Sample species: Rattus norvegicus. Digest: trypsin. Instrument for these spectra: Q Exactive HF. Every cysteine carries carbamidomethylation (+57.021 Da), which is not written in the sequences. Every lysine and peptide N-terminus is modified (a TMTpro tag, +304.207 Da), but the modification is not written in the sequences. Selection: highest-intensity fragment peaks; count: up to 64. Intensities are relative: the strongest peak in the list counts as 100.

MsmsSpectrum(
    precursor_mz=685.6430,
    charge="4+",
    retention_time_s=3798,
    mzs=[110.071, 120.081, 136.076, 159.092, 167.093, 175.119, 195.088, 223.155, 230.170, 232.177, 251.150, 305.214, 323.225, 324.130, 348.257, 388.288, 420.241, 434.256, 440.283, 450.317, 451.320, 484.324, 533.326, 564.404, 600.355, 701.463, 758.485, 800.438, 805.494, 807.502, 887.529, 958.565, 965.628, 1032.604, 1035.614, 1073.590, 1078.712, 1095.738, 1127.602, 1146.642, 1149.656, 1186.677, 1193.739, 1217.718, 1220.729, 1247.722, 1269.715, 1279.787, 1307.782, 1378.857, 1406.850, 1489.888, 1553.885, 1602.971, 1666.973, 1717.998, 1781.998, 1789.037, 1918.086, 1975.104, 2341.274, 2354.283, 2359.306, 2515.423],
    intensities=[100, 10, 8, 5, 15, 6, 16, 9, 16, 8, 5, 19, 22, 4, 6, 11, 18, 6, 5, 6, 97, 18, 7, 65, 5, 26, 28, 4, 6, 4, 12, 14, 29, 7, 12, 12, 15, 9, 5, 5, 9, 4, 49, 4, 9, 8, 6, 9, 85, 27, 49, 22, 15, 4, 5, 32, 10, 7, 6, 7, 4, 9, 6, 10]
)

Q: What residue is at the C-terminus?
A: Lysine, written K.

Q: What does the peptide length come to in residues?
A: Number of residues: 16.

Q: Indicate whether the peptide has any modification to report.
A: Yep: oxidation on M8.

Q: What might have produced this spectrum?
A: DLKLDNVM[+15.9949]LDAEGHIK
How sure: almost certain

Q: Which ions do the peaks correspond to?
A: 110.071 (imm. H); 167.093 (int. GH-CO); 195.088 (int. GH); 223.155 (int. HI-CO); 251.150 (int. HI); 305.214 (tag ion); 324.130 (int. EGH); 420.241 (b1); 451.320 (y1); 533.326 (b2); 564.404 (y2); 701.463 (y3); 758.485 (y4); 887.529 (y5); 958.565 (y6); 965.628 (b3); 1073.590 (y7); 1078.712 (b4); 1186.677 (y8); 1193.739 (b5); 1269.715 (y9-CH4SO); 1279.787 (a6); 1307.782 (b6); 1378.857 (a7); 1406.850 (b7); 1489.888 (b8-CH4SO); 1553.885 (b8); 1602.971 (b9-CH4SO); 1666.973 (b9); 1717.998 (b10-CH4SO); 1781.998 (b10); 1789.037 (b11-CH4SO); 1918.086 (b12-CH4SO); 1975.104 (b13-CH4SO)

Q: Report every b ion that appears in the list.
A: b1, b2, b3, b4, b5, b6, b7, b8, b9 and b10.